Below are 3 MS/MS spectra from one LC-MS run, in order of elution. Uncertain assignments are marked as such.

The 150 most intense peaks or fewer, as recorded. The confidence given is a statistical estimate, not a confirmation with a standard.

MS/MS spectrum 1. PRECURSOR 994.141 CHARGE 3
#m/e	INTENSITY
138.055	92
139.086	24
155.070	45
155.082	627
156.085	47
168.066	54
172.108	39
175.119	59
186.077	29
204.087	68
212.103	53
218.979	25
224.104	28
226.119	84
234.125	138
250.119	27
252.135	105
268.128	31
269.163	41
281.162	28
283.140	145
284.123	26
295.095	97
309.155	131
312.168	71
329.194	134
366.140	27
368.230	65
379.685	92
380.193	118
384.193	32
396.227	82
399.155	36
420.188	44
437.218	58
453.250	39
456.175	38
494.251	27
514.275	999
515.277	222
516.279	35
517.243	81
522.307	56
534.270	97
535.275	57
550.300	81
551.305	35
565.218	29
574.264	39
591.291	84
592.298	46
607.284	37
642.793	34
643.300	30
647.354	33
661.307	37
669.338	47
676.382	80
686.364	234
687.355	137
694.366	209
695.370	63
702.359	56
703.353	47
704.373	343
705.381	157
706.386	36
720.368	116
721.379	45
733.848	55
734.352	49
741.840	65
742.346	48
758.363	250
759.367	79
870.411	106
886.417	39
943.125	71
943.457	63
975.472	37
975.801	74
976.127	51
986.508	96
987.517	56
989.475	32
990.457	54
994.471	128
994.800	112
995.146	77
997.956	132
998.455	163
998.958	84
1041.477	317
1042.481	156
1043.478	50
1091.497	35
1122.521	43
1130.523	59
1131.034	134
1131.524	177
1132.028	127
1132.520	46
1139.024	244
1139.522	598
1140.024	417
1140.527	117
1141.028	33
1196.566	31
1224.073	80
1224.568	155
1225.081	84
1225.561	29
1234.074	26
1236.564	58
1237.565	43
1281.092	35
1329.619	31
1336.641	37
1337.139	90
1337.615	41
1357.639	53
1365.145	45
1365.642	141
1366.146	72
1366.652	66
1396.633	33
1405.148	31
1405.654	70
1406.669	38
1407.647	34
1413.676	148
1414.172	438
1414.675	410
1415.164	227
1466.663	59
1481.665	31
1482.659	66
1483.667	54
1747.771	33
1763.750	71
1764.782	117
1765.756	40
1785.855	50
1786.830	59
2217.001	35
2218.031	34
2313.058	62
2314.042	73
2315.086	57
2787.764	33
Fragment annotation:
m/z 175.12: y1
m/z 329.19: y3
m/z 514.28: y5
m/z 870.41: y9
m/z 1041.48: y11
m/z 1482.66: y15
m/z 741.84: y15(2+)
m/z 997.96: y21(2+)
m/z 1139.02: y24(2+)
m/z 1224.07: y26(2+)
m/z 1336.64: y28(2+)
m/z 1365.15: y29(2+)
m/z 1413.68: y30(2+)
m/z 155.08: b2
m/z 252.14: b3
m/z 309.16: b4
m/z 534.27: b6
m/z 591.29: b7
m/z 704.37: b8
m/z 986.51: b11
m/z 1234.07: b27(2+)
m/z 312.17: y3-17
m/z 1405.15: y30-17(2+)
m/z 234.13: b3-18
m/z 517.24: b6-17
m/z 574.26: b7-17
m/z 686.36: b8-18
m/z 687.36: b8-17
m/z 990.46: b22-17(2+)
m/z 281.16: a4
m/z 676.38: a8
m/z 212.10: int(NP)
m/z 226.12: int(PQ)
m/z 283.14: int(GPQ)
m/z 380.19: int(PGPQ)
m/z 396.23: int(PQGL)
m/z 437.22: int(PGPQG)
m/z 550.30: int(PGPQGL)
m/z 156.09: b2+i
m/z 515.28: y5+i
m/z 516.28: y5+2i
m/z 535.28: b6+i
m/z 551.31: int(PGPQGL)+i
m/z 592.30: b7+i
m/z 705.38: b8+i
m/z 706.39: b8+2i
m/z 742.35: y15(2+)+i
m/z 987.52: b11+i
m/z 998.46: y21(2+)+i
m/z 998.96: y21(2+)+2i
m/z 1042.48: y11+i
m/z 1043.48: y11+2i
m/z 1139.52: y24(2+)+i
m/z 1140.02: y24(2+)+2i
m/z 1140.53: y24(2+)+3i
m/z 1224.57: y26(2+)+i
m/z 1337.14: y28(2+)+i
m/z 1365.64: y29(2+)+i
m/z 1366.15: y29(2+)+2i
m/z 1366.65: y29(2+)+3i
m/z 1405.65: y30-17(2+)+i
m/z 1414.17: y30(2+)+i
m/z 1414.68: y30(2+)+2i
m/z 1483.67: y15+i
Candidate: GPPGPQGLPGQPGTAGEP(+15.99)GRDGNPGSDGQPGR (prob. 0.25); alternatively GPPGPQGLPGQP(+15.99)GTAGEPGRDGNPGSDGQPGR (prob. 0.10)
Neutral mass: 2979.401 Da

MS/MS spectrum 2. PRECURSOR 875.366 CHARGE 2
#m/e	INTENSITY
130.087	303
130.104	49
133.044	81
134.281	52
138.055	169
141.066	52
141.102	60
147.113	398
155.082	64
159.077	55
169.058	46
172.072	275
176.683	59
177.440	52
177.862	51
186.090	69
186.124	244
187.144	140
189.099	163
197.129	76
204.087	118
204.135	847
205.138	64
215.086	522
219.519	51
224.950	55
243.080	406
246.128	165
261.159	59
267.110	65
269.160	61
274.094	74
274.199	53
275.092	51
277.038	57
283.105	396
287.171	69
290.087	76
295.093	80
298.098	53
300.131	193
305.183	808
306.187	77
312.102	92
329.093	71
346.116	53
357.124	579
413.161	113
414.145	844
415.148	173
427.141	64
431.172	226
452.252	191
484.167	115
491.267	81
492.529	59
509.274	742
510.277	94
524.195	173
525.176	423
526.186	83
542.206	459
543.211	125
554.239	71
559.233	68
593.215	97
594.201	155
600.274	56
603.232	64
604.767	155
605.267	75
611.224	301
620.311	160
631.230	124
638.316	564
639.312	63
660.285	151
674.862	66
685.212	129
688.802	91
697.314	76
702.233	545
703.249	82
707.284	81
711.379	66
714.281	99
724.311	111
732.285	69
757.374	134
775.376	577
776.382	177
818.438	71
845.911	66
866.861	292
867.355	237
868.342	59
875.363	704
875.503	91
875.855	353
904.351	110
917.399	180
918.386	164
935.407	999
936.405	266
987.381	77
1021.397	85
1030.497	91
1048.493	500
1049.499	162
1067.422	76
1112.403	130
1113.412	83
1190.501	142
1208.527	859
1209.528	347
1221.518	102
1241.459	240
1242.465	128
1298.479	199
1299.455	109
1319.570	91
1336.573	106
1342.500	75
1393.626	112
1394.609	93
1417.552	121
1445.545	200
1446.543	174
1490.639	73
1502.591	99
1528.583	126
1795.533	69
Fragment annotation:
m/z 147.11: y1
m/z 204.14: y2
m/z 305.18: y3
m/z 452.25: y4
m/z 509.27: y5
m/z 638.32: y6
m/z 775.38: y7
m/z 935.41: y8
m/z 1048.49: y9
m/z 1208.53: y10
m/z 604.77: y10(2+)
m/z 1319.57: y11
m/z 660.29: y11(2+)
m/z 688.80: y12(2+)
m/z 1490.64: y13
m/z 431.17: b4
m/z 542.21: b5
m/z 702.23: b6
m/z 1112.40: b9
m/z 1241.46: b10
m/z 1298.48: b11
m/z 1445.55: b12
m/z 130.09: y1-17
m/z 186.12: y2-18
m/z 287.17: y3-18
m/z 491.27: y5-18
m/z 620.31: y6-18
m/z 757.37: y7-18
m/z 917.40: y8-18
m/z 918.39: y8-17
m/z 1030.50: y9-18
m/z 1190.50: y10-18
m/z 357.12: b3-17
m/z 413.16: b4-18
m/z 414.15: b4-17
m/z 524.20: b5-18
m/z 525.18: b5-17
m/z 685.21: b6-17
m/z 714.28: b12-18(2+)
m/z 1528.58: b13-18
m/z 133.04: a1
m/z 1417.55: a12
m/z 866.86: precursor-17(2+)
m/z 875.36: precursor(2+)
m/z 141.07: int(TG-18)
m/z 159.08: int(TG)
m/z 172.07: int(NG)
m/z 267.11: int(HE)
m/z 283.11: int(NGQ(-17.03))
m/z 298.10: int(C(+57.02)H)
m/z 329.09: int(GQ(-17.03)C(+57.02))
m/z 427.14: int(C(+57.02)HE)
m/z 205.14: y2+i
m/z 306.19: y3+i
m/z 415.15: b4-17+i
m/z 510.28: y5+i
m/z 543.21: b5+i
m/z 605.27: y10(2+)+i
m/z 776.38: y7+i
m/z 867.36: precursor-17(2+)+i
m/z 936.41: y8+i
m/z 1049.50: y9+i
m/z 1113.41: b9+i
m/z 1209.53: y10+i
m/z 1242.47: b10+i
m/z 1446.54: b12+i
Candidate: C(+57.02)VNGQ(-17.03)C(+57.02)IC(+57.02)HEGFTGK (prob. 0.35); alternatively C(+57.02)VN(-17.03)GQC(+57.02)IC(+57.02)HEGFTGK (prob. 0.20)
Neutral mass: 1748.717 Da

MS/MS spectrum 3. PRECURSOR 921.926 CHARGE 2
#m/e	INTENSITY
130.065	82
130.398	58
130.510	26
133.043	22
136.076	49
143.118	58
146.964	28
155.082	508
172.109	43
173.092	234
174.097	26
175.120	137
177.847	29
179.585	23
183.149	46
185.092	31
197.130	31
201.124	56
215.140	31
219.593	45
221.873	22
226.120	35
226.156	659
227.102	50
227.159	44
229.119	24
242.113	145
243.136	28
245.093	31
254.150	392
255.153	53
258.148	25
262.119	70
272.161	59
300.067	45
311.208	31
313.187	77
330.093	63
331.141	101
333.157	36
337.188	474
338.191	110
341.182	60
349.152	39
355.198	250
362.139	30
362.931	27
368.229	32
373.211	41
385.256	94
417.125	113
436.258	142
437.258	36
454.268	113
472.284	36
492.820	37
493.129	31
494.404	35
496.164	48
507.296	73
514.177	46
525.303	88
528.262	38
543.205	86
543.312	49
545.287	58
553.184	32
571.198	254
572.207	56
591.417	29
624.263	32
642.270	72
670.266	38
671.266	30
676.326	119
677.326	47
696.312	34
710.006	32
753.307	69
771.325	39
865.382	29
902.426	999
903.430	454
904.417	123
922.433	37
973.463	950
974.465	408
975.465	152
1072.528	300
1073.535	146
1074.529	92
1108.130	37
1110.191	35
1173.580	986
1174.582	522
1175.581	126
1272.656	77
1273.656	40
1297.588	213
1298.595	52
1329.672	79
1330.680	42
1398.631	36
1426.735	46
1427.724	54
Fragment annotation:
m/z 175.12: y1
m/z 385.26: y3
m/z 545.29: y4
m/z 676.33: y5
m/z 902.43: y7
m/z 973.46: y8
m/z 1072.53: y9
m/z 1173.58: y10
m/z 1272.66: y11
m/z 1329.67: y12
m/z 1426.74: y13
m/z 330.09: b2
m/z 417.13: b3
m/z 514.18: b4
m/z 571.20: b5
m/z 670.27: b6
m/z 771.33: b7
m/z 368.23: y3-17
m/z 528.26: y4-17
m/z 496.16: b4-18
m/z 553.18: b5-18
m/z 753.31: b7-18
m/z 543.21: a5
m/z 642.27: a6
m/z 155.08: int(PG)
m/z 185.09: int(SP)
m/z 201.12: int(VT)
m/z 227.10: int(PE)
m/z 242.11: int(SPG)
m/z 254.15: int(PGV)
m/z 258.15: int(GVT)
m/z 272.16: int(TVA)
m/z 341.18: int(SPGV)
m/z 355.20: int(PGVT)
m/z 454.27: int(PGVTV)
m/z 525.30: int(PGVTVA)
m/z 133.04: Imm-C(cam)
m/z 255.15: int(PGV)+i
m/z 572.21: b5+i
m/z 671.27: b6+i
m/z 677.33: y5+i
m/z 903.43: y7+i
m/z 974.47: y8+i
m/z 975.47: y8+2i
m/z 1073.54: y9+i
m/z 1074.53: y9+2i
m/z 1174.58: y10+i
m/z 1175.58: y10+2i
m/z 1273.66: y11+i
m/z 1330.68: y12+i
Candidate: C(+39.99)WSPGVTVAPEMC(+57.02)PIR (prob. 0.75)
Neutral mass: 1841.837 Da

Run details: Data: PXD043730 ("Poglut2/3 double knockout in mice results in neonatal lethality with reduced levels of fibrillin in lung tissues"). Taxon: Mus musculus. Enzyme used for proteolysis: trypsin. Fragmentation by HCD; spectra measured on Q Exactive.